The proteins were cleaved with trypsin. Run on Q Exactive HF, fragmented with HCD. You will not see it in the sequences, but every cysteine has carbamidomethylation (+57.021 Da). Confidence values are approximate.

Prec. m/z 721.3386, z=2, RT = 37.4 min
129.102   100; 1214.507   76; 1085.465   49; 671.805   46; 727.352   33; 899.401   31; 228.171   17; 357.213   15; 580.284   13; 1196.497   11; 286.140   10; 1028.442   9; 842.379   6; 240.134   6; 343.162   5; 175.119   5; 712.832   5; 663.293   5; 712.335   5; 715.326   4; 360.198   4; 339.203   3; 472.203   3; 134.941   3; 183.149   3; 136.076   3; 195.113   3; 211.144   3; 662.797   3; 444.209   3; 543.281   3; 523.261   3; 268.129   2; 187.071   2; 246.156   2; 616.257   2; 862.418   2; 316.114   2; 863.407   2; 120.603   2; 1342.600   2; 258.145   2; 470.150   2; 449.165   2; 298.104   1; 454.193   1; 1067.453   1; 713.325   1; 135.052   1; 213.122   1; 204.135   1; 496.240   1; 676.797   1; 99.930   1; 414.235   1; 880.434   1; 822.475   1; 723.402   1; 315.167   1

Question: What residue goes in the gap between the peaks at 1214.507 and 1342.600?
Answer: The interval measures 128.093 and matches lysine (K), residue mass 128.095.

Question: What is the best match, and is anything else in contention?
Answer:
- VKEGEGDFGYNAR | 99%

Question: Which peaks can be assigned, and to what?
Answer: Imm-Y 136.076; y1 175.119; int. EG 187.071; b2-NH3 211.144; b2 228.171; int. KE-H2O 240.134; y2 246.156; int. KE 258.145; int. EGE-H2O 298.104; int. KEG 315.167; int. EGE 316.114; b3-H2O 339.203; b3 357.213; y3 360.198; b4 414.235; int. KEGE 444.209; int. EGDF 449.165; y4 523.261; b5 543.281; y5 580.284; y12-H2O++ 662.797; y12-NH3++ 663.293; y12++ 671.805; precursor-H2O++ 712.335; precursor-NH3++ 712.832; b7 715.326; y6 727.352; y7 842.379; y8 899.401; y9 1028.442; y10-H2O 1067.453; y10 1085.465; y11-H2O 1196.497; y11 1214.507; y12 1342.600

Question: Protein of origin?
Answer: Chaperonin GroEL (groL, D8DZI6), residues 469 to 481.

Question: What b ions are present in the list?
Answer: b2, b3, b4, b5 and b7.

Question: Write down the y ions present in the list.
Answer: y1, y2, y3, y4, y5, y6, y7, y8, y9, y10, y11 and y12.